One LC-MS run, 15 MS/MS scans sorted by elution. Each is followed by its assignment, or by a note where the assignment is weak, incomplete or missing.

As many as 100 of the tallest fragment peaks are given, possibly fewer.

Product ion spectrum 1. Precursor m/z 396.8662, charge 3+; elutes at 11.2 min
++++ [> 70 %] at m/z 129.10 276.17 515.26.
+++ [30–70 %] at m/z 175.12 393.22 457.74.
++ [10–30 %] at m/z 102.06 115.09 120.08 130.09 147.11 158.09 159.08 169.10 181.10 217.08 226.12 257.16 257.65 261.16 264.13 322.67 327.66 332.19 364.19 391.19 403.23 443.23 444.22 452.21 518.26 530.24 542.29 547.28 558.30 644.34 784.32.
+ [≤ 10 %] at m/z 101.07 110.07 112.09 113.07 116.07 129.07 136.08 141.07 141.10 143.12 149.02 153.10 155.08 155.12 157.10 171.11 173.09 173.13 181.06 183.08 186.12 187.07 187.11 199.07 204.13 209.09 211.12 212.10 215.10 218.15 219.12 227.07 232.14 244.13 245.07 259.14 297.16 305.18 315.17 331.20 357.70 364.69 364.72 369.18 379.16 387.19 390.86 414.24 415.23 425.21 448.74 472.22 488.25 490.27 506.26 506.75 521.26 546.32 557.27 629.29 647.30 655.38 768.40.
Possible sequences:
- KGDNERPDTR via the M+1 peak | 0.99
PTMs: none; Elemental formula: C46H78N18O19; Calculated mass: 1186.5691 Da; Cleavages seen: 7 of 9; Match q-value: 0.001; From protein: Uncharacterized protein (D9Q98_005484, A0A9D4TM62); Position in protein: 75-84; Residues whose order the peaks leave open: N4-R6
Peak annotations: 276.17 = y(2), 175.12 = y(1), 102.06 = imm. E, 158.09 = y(1)-NH3, 530.24 = y(9)++, 169.10 = b(2)-NH3, 391.19 = y(3), 444.22 = y(7)++, 259.14 = y(2)-NH3, 112.09 = imm. R-NH3, 390.86 = parent-NH3+++, 186.12 = b(2), 488.25 = y(4)

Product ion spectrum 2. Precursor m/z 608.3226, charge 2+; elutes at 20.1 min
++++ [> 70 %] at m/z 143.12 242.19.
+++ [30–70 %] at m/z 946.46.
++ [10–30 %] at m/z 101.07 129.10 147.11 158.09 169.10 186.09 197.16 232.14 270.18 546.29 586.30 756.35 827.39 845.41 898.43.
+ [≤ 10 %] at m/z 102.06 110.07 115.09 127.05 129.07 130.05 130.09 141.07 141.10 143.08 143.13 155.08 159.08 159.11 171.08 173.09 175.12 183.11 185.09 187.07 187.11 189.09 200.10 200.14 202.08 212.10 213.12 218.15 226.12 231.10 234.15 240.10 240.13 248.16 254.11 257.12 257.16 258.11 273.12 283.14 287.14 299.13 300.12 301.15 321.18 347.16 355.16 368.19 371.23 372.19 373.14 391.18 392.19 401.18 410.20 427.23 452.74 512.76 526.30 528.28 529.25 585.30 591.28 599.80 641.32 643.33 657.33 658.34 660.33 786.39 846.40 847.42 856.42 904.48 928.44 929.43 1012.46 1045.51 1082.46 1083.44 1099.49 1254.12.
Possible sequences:
- (+57.02)-LVTGQNPQSSK | 0.70
- other | 0.30
Peak annotations: 143.12 = a(1), 242.19 = a(2), 946.46 = y(9), 546.29 = y(5), 129.10 = y(1)-H2O, 845.41 = y(8), 270.18 = b(2), 158.09 = internal GQ-CO, 186.09 = internal GQ, 147.11 = y(1), 101.07 = imm. Q, 130.09 = y(1)-NH3, 321.18 = y(3), 226.12 = internal PQ, 660.33 = y(6), 929.43 = y(9)-NH3, 141.07 = internal TG-H2O, 928.44 = y(9)-H2O, 401.18 = internal TGQN, 212.10 = internal NP, 159.08 = internal TG, 287.14 = internal TGQ, 371.23 = b(3), 234.15 = y(2), 528.28 = y(5)-H2O, 599.80 = parent-NH3++

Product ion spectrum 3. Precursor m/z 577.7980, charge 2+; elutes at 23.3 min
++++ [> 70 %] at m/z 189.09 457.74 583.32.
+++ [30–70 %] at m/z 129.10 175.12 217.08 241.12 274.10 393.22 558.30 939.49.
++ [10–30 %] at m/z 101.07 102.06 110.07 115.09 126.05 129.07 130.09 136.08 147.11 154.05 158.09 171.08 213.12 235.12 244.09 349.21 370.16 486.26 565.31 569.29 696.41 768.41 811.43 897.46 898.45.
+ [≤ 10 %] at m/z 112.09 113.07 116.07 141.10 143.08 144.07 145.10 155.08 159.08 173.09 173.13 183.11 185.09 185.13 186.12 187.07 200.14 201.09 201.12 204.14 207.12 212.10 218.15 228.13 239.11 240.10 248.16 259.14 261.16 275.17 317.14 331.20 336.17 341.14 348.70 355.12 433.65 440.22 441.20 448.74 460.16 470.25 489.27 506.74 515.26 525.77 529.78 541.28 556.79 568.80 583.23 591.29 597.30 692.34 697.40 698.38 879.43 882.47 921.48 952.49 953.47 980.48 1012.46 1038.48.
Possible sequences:
- (+26.02)-VDEARPNATR | 0.90
PTMs: an acetaldehyde adduct on the N-terminus; Calculated mass: 1153.5840 Da; Precursor error: -2.2 ppm; Cleavages seen: 7 of 9; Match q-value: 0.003; From protein: Antifreeze protein (hiC12, Q9SLP7); Position in protein: 95-104; Residues whose order the peaks leave open: P6-A8
Peak annotations: 457.74 = y(8)++, 558.30 = y(5), 175.12 = y(1), 393.22 = y(7)++, 241.12 = b(2), 569.29 = parent-NH3++, 897.46 = y(8)-NH3, 213.12 = a(2), 158.09 = y(1)-NH3, 370.16 = b(3), 768.41 = y(7)-NH3, 102.06 = imm. E, 448.74 = y(8)-H2O++, 112.09 = imm. R-NH3, 515.26 = y(9)++, 980.48 = b(9), 597.30 = b(5), 952.49 = a(9), 506.74 = y(9)-NH3++, 879.43 = b(8), 259.14 = y(2)-NH3, 541.28 = y(5)-NH3, 568.80 = parent-H2O++, 441.20 = b(4), 440.22 = b(8)++

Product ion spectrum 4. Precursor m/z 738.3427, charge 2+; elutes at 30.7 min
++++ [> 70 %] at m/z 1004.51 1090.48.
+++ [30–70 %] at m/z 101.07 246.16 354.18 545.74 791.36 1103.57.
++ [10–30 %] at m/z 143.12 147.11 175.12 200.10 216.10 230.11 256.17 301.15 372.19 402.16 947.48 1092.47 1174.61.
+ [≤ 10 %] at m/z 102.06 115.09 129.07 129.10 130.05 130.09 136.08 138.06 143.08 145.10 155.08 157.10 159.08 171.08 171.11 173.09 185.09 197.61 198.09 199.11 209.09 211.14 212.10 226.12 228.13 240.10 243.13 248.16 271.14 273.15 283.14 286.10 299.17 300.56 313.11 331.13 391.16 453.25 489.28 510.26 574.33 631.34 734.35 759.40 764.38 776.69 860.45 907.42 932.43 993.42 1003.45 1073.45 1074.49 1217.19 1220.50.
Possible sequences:
- AALEPSDGGGGTTDAR via the M+1 peak | 0.99
PTMs: none; Elemental formula: C58H95N19O26; Calculated mass: 1473.6696 Da; Cleavages seen: 8 of 15; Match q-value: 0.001; From protein: Uncharacterized protein (D9Q98_009736, A0A9D4TEY1); Position in protein: 720-735; Residues whose order the peaks leave open: S6-D7, G9-D14
Peak annotations: 1090.48 = y(12), 545.74 = y(12)++, 246.16 = y(2), 791.36 = y(9), 256.17 = b(3), 216.10 = internal GGT, 175.12 = y(1), 993.42 = y(11), 143.08 = b(2), 1073.45 = y(12)-NH3, 115.09 = a(2), 734.35 = y(8), 102.06 = imm. E, 198.09 = internal GGT-H2O

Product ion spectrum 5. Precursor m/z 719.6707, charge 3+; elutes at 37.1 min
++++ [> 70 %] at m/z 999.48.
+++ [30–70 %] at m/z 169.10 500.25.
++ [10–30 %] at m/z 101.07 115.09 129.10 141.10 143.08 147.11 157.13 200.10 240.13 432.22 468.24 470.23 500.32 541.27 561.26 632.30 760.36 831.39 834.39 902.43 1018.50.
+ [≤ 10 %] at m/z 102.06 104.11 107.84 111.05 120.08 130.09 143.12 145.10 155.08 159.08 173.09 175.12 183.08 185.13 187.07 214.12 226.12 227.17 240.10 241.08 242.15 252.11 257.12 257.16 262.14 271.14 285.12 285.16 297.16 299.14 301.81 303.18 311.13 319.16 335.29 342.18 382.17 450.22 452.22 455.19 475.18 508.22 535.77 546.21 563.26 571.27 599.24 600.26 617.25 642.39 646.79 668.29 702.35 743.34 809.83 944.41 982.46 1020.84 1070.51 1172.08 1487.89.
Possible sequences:
- AAAQQAGSSN(+0.98)GAAAPAAQAEEAGR via the M+1 peak | 0.90
PTMs: deamidation on N10; Elemental formula: C85H138N30O36; Calculated mass: 2154.9890 Da; Cleavages seen: 16 of 23; From protein: Membrane insertase YidC/Oxa/ALB C-terminal domain-containing protein (D9Q98_004549, A0A9D4TQ40); Position in protein: 482-505; Residues whose order the peaks leave open: G7-G11, A22-G23
Peak annotations: 999.48 = y(10), 500.25 = y(10)++, 169.10 = internal AP, 831.39 = y(8), 632.30 = y(6), 240.13 = internal AAP, 902.43 = y(9), 141.10 = internal AP-CO, 200.10 = internal AQ, 101.07 = imm. Q, 143.08 = b(2), 760.36 = y(7), 432.22 = y(4), 561.26 = y(5), 470.23 = b(5), 115.09 = a(2), 541.27 = b(6), 1070.51 = y(11), 982.46 = y(10)-NH3, 342.18 = b(4), 102.06 = imm. E, 214.12 = b(3), 944.41 = b(11), 175.12 = y(1), 271.14 = internal AAQ, 303.18 = y(3), 535.77 = y(11)++, 452.22 = b(5)-H2O, 668.29 = b(8)-NH3

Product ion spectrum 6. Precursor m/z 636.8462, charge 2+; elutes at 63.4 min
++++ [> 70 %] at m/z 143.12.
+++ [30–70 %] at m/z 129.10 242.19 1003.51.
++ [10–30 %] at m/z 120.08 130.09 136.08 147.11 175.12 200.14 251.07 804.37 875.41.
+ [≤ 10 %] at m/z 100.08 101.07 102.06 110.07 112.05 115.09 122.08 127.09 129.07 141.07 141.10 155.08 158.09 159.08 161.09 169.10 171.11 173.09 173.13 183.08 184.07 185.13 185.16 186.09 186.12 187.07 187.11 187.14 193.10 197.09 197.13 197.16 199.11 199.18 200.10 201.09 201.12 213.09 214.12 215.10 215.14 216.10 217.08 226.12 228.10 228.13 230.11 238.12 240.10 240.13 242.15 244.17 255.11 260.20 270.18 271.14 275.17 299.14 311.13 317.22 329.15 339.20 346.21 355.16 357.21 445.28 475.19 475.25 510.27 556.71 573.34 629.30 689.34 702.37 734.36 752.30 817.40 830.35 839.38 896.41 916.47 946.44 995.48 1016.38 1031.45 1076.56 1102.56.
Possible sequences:
- (+57.02)-IVSVDEQGAGIK | 0.85
- other | 0.15
PTMs: carbamidomethylation on the N-terminus; Elemental formula: C54H93N15O20; Calculated mass: 1271.6721 Da; Precursor error: +4.5 ppm; Cleavages seen: 10 of 11; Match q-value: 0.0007; From protein: Pyruvate kinase (D9Q98_002889, A0A9D4TUL5); Position in protein: 590-601; Residues whose order the peaks leave open: G8-A9
Peak annotations: 143.12 = a(1), 242.19 = a(2), 1003.51 = y(10), 129.10 = y(1)-H2O, 147.11 = y(1), 130.09 = y(1)-NH3, 101.07 = imm. Q, 260.20 = y(2), 270.18 = b(2), 171.11 = b(1), 817.40 = y(8), 158.09 = internal QG-CO, 445.28 = y(5), 339.20 = b(3)-H2O, 317.22 = y(3), 102.06 = imm. E, 129.07 = internal GA, 186.09 = internal QG, 702.37 = y(7), 169.10 = internal VS-H2O, 357.21 = b(3), 187.11 = internal VS, 916.47 = y(9), 215.10 = internal VD, 242.15 = internal AGI, 573.34 = y(6), 995.48 = b(10)-H2O

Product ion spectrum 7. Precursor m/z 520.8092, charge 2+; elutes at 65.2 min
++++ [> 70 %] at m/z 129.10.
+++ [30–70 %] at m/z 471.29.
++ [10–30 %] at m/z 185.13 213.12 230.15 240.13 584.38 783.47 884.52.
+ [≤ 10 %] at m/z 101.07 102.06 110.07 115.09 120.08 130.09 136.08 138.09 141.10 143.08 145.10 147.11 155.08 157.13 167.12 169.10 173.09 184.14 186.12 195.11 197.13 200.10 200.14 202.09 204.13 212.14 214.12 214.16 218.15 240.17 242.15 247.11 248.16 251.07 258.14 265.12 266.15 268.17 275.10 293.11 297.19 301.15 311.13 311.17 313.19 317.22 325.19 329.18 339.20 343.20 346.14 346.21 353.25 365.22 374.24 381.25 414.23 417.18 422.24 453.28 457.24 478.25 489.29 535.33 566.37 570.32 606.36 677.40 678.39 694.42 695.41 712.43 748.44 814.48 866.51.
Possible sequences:
- (+57.02)-VTAQLPGLGK | 0.85
- other | 0.15
PTMs: carbamidomethylation on the N-terminus; Elemental formula: C46H81N13O14; Calculated mass: 1039.6026 Da; Precursor error: +1.2 ppm; Cleavages seen: 9 of 9; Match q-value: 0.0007; From protein: Uncharacterized protein (D9Q98_006104, A0A9D4TWX3); Position in protein: 140-149; Residues whose order the peaks leave open: none
Peak annotations: 129.10 = a(1), 471.29 = y(5), 783.47 = y(8), 884.52 = y(9), 240.13 = b(2)-H2O, 230.15 = a(2), 584.38 = y(6), 204.13 = y(2), 258.14 = b(2), 311.17 = b(3)-H2O, 155.08 = internal PG, 268.17 = internal LPG, 200.10 = internal AQ, 101.07 = imm. Q, 147.11 = y(1), 301.15 = internal TAQ, 712.43 = y(7), 317.22 = y(3), 325.19 = internal PGLG, 695.41 = y(7)-NH3, 374.24 = y(4), 457.24 = b(4), 130.09 = y(1)-NH3, 186.12 = y(2)-H2O, 313.19 = internal AQL, 145.10 = internal TA-CO, 381.25 = internal LPGL, 414.23 = internal TAQL, 173.09 = internal TA, 570.32 = b(5), 242.15 = internal QL, 329.18 = b(3), 339.20 = internal QLP, 214.16 = internal QL-CO, 866.51 = y(9)-H2O

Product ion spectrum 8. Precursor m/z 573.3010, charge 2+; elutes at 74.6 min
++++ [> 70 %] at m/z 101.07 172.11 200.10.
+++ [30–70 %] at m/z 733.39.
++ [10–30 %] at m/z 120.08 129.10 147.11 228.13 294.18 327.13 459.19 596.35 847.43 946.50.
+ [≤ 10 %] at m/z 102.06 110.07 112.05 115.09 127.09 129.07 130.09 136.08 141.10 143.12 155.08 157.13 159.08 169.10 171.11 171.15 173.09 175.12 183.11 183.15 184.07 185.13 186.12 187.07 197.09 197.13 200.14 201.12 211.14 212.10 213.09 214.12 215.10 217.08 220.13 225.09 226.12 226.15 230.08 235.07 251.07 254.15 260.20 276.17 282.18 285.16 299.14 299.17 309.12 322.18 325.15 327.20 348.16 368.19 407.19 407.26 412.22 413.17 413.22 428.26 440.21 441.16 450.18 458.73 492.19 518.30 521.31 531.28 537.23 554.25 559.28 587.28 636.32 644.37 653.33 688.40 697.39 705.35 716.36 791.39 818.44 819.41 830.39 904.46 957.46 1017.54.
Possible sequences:
- (+57.02)-AAVNPDNLFK | 0.85
- other | 0.15
PTMs: carbamidomethylation on the N-terminus; Elemental formula: C51H80N14O16; Calculated mass: 1144.5877 Da; Precursor error: -0.2 ppm; Cleavages seen: 8 of 9; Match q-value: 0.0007; From protein: Antifreeze protein (D9Q98_007846, A0A9D4THN4); Position in protein: 266-275; Residues whose order the peaks leave open: P5-D6
Peak annotations: 172.11 = a(2), 101.07 = a(1), 200.10 = b(2), 733.39 = y(6), 847.43 = y(7), 327.13 = internal NPD, 946.50 = y(8), 129.10 = y(1)-H2O, 147.11 = y(1), 120.08 = imm. F, 228.13 = internal NL, 294.18 = y(2), 440.21 = internal PDNL, 130.09 = y(1)-NH3, 299.17 = b(3), 521.31 = y(4), 214.12 = internal VN, 143.12 = internal AV-CO, 1017.54 = y(9), 407.26 = y(3), 716.36 = y(6)-NH3, 213.09 = internal PD, 200.14 = internal NL-CO, 830.39 = y(7)-NH3, 186.12 = internal VN-CO, 587.28 = internal PDNLF, 171.11 = internal AV, 129.07 = b(1), 212.10 = internal NP, 413.22 = b(4), 285.16 = internal AVN, 230.08 = internal DN

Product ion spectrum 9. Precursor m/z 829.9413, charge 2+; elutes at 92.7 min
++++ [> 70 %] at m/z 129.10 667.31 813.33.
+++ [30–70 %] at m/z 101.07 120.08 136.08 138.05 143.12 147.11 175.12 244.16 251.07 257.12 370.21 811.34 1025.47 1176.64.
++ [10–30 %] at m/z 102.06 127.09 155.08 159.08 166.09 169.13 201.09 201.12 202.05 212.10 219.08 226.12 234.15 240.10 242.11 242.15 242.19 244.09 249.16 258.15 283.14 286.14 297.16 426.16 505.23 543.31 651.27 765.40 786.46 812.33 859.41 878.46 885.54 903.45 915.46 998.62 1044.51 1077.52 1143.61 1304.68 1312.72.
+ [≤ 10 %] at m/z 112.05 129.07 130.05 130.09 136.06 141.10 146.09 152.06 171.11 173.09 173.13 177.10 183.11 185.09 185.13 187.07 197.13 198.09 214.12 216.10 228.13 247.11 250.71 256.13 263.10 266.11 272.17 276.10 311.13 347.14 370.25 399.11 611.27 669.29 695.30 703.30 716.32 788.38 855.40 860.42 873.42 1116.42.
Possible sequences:
- GPAQQGQLIFLTGGDR via the M+1 peak | 0.80
- AM(+15.99)QGADALVIATSAVPK | 0.10
More than one sequence is compatible with the scan.
Peak annotations (best match): 667.31 = b(7), 120.08 = imm. F, 175.12 = y(1), 101.07 = imm. Q, 1176.64 = y(11), 155.08 = b(2), 127.09 = a(2), 765.40 = y(7), 226.12 = b(3), 878.46 = y(8), 505.23 = y(5), 297.16 = internal PAQ, 1304.68 = y(12), 216.10 = internal TGG, 198.09 = internal TGG-H2O

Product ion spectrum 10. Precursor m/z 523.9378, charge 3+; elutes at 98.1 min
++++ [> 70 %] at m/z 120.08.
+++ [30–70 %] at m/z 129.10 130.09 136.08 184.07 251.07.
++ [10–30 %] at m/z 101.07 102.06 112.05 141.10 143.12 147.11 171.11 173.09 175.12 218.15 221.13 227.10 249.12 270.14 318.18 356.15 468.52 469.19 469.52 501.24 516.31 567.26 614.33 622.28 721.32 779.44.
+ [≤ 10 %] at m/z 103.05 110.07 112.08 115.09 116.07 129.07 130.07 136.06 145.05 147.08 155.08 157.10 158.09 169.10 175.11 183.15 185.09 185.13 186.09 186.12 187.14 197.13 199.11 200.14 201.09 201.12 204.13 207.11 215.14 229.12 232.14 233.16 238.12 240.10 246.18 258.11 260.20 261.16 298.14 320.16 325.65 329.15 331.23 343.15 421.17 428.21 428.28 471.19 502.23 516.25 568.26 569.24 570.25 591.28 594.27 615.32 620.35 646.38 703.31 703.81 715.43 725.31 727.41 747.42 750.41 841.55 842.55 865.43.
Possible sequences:
- VAEQYLDSFGQIAK via the M+1 peak | 0.99
PTMs: none; Elemental formula: C71H109N17O23; Calculated mass: 1567.7882 Da; Cleavages seen: 9 of 13; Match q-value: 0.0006; From protein: Band 7 domain-containing protein (D9Q98_003945, A0A9D4TR16); Position in protein: 317-330; Residues whose order the peaks leave open: V1-A2, E3-Q4, S8-F9, G10-Q11
Peak annotations: 120.08 = imm. F, 136.08 = imm. Y, 129.10 = y(1)-H2O, 130.09 = y(1)-NH3, 147.11 = y(1), 102.06 = imm. E, 101.07 = imm. Q, 143.12 = a(2), 218.15 = y(2), 516.31 = y(5), 171.11 = b(2), 865.43 = y(8), 329.15 = internal AEQ, 591.28 = b(5), 201.12 = y(2)-NH3, 750.41 = y(7), 331.23 = y(3), 421.17 = internal EQY, 428.21 = b(4), 200.14 = y(2)-H2O

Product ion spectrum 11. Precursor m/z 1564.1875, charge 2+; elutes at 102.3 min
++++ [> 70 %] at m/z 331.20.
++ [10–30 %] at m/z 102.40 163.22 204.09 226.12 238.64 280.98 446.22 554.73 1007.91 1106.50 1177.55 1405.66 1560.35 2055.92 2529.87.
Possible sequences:
- TEGSSADEAEAGESGAALSDLAGSM(+15.99)QQLDPSK via the M+2 peak | 0.60
- other | 0.40
Peak annotations: 331.20 = y(3), 1106.50 = y(10), 446.22 = y(4), 1405.66 = y(13), 1177.55 = y(11)

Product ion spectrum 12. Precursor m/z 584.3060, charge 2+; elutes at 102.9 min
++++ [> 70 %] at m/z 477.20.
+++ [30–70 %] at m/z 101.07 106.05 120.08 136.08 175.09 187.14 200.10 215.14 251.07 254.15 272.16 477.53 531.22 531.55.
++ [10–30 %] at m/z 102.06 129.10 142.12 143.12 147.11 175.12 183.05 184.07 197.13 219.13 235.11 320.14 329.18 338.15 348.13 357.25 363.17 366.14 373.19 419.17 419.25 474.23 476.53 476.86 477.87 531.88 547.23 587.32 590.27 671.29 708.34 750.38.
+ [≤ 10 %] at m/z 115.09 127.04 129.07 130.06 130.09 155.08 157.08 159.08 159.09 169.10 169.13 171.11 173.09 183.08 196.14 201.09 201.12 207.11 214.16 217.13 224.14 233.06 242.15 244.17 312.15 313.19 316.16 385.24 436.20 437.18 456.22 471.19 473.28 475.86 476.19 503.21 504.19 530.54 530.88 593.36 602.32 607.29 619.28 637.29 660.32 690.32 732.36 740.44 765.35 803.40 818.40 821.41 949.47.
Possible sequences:
- ITGLW(+15.99)YAQLS | 0.90
PTMs: oxidation on W5; Elemental formula: C55H82N12O16; Calculated mass: 1166.5972 Da; Precursor error: +0.2 ppm; Cleavages seen: 8 of 9; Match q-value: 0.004; From protein: 33kDa oxygen evolving protein of photosystem II (D9Q98_002581, A0A9D4TTL9); Position in protein: 288-297; Residues whose order the peaks leave open: I1-T2
Peak annotations: 136.08 = imm. Y, 254.15 = b(3)-H2O, 101.07 = imm. Q, 215.14 = b(2), 106.05 = y(1), 187.14 = a(2), 272.16 = b(3), 219.13 = y(2), 197.13 = b(2)-H2O, 357.25 = a(4), 474.23 = internal TGLW(+15.99), 587.32 = b(5), 363.17 = internal YAQ, 750.38 = b(6), 329.18 = y(3)-H2O, 373.19 = internal GLW(+15.99), 201.12 = y(2)-H2O, 765.35 = y(6)-H2O, 732.36 = b(6)-H2O, 385.24 = b(4), 821.41 = b(7), 803.40 = b(7)-H2O, 437.18 = internal W(+15.99)YA, 159.09 = imm. W, 244.17 = a(3), 313.19 = internal AQL, 949.47 = b(8)

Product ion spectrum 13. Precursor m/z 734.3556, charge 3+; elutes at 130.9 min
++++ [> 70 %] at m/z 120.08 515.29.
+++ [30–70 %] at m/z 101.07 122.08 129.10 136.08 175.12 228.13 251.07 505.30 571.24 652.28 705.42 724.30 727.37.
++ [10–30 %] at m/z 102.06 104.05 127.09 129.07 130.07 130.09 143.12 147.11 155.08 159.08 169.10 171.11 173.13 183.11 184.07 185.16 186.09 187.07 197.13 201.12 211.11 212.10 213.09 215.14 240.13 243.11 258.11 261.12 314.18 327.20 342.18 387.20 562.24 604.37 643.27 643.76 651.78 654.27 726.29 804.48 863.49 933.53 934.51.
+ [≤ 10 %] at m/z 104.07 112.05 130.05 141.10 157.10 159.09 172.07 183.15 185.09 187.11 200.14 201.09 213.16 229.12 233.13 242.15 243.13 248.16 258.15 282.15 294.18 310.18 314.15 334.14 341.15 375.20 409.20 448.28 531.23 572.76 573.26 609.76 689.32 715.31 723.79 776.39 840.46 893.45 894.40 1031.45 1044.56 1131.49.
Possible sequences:
- LNFFDAEGNMQEVTVGSLTK via the M+1 peak | 0.55
- LNFFDAEGN(+0.98)MQEVTVGSLTK | 0.30
- LNFFDAEGNMQ(+0.98)EVTVGSLTK | 0.10
Either deamidation, or the instrument picked a heavier isotope.
From protein: Glutaredoxin-dependent peroxiredoxin (D9Q98_003322, A0A9D4TSN2); Position in protein: 63-82
Peak annotations (best match): 120.08 = imm. F, 228.13 = b(2), 129.10 = y(1)-H2O, 101.07 = imm. Q, 705.42 = y(7), 505.30 = y(5), 147.11 = y(1), 604.37 = y(6), 102.06 = imm. E, 104.05 = imm. M, 933.53 = y(9), 804.48 = y(8), 240.13 = internal TVG-H2O, 130.09 = y(1)-NH3, 211.11 = b(2)-NH3, 258.11 = internal AEG, 258.15 = internal TVG, 248.16 = y(2), 448.28 = y(4), 334.14 = internal FDA, 200.14 = a(2), 375.20 = b(3), 894.40 = b(8), 1044.56 = y(10)-NH3

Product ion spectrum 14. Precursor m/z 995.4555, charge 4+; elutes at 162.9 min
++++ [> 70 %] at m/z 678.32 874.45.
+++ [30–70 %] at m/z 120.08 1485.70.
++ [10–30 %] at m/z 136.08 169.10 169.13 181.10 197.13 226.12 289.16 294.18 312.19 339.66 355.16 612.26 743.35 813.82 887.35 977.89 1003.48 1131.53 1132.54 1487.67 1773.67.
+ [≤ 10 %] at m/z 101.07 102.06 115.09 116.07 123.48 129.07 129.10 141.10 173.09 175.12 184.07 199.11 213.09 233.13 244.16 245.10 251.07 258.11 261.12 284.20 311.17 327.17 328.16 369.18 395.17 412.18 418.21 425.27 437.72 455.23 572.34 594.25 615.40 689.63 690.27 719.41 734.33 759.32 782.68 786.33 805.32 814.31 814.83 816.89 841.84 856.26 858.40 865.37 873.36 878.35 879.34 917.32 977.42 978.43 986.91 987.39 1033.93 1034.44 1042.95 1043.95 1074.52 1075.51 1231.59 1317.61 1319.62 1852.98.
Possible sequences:
- M(+15.99)DGTDNEHPDIEAQGFPTLIFFPAGEGAEPVPYEGGR via the M+2 peak | 0.85
- MDGTDNEH(+15.99)PDIEAQGFPTLIFFPAGEGAEPVPYEGGR via the M+2 peak | 0.05
The doubt is over which residue is modified.
PTMs: oxidation on M1; Elemental formula: C176H254N44O60S; Calculated mass: 3975.7898 Da; Cleavages seen: 14 of 36; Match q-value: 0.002; From protein: Protein disulfide-isomerase (D9Q98_003710, A0A9D4YZ20); Position in protein: 435-471; Residues whose order the peaks leave open: M1-G15, P17-L19, I20-F21, P23-A24, G25-E26, P30-V31, P32-Y33
Peak annotations (best match): 874.45 = y(8), 678.32 = y(6), 120.08 = imm. F, 1485.70 = y(15), 887.35 = b(16)++, 169.13 = internal PV-CO, 226.12 = internal PAG, 1132.54 = y(11) 13C, 339.66 = y(6)++, 181.10 = internal PT-H2O, 169.10 = internal PA, 1487.67 = b(28)++, 1003.48 = y(9), 197.13 = internal PV, 294.18 = internal PVP, 289.16 = y(3), 312.19 = internal PTL, 136.08 = imm. Y, 743.35 = y(15)++, 813.82 = b(15)++, 977.89 = b(18)-NH3++, 1131.53 = y(11), 1773.67 = b(16), 199.11 = internal PT, 1034.44 = b(19)-NH3++, 1317.61 = y(13), 425.27 = internal PTLI, 412.18 = internal PAGEG, 418.21 = y(4), 175.12 = y(1), 233.13 = internal PY-CO, 1074.52 = y(10), 141.10 = internal PA-CO, 805.32 = b(15)-NH3++, 101.07 = imm. Q, 213.09 = internal PD, 1042.95 = b(19)++, 1033.93 = b(19)-H2O++, 102.06 = imm. E, 878.35 = b(16)-H2O++, 816.89 = y(16)++, 129.07 = internal AG, 258.11 = internal AGE, 734.33 = y(15)-H2O++, 719.41 = internal PTLIFF, 261.12 = internal PY, 572.34 = internal PTLIF, 437.72 = y(8)++

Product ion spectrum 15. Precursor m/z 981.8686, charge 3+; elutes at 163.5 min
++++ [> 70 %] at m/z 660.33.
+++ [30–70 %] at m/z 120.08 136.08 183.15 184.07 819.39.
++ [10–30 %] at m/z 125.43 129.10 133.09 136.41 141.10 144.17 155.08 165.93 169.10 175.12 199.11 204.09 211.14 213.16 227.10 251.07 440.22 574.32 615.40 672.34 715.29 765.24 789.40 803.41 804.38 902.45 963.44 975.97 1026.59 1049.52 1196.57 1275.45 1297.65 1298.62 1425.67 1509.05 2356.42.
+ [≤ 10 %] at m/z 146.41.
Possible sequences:
- IVIETTGLAQPAPIIQTFFLEPSVSDR via the M+1 peak | 0.90
PTMs: none; Elemental formula: C135H216N32O41; Calculated mass: 2941.5801 Da; Cleavages seen: 8 of 26; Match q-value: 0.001; From protein: CobW C-terminal domain-containing protein (D9Q98_009236, A0A9D4YWX6); Position in protein: 175-201; Residues whose order the peaks leave open: I1-V2, I3-Q10, P11-I15, T17-F18, L20-E21, P22-D26
Peak annotations: 660.33 = y(6), 120.08 = imm. F, 1049.52 = y(9), 902.45 = y(8), 1425.67 = y(12), 1026.59 = b(10), 175.12 = y(1), 1297.65 = y(11), 213.16 = b(2)

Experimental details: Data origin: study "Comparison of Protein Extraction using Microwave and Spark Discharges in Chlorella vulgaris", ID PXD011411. This one is from Chlorella vulgaris. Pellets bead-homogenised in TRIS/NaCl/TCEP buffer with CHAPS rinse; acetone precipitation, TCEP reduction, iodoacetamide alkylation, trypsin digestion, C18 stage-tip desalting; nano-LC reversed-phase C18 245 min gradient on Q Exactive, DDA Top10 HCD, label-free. Recorded for this sample: material: whole cells; treatment: spark discharge; extract: pellet; time: directly processed. The proteins were cleaved with trypsin. Tandem mass spectra were obtained on Q Exactive by means of HCD fragmentation.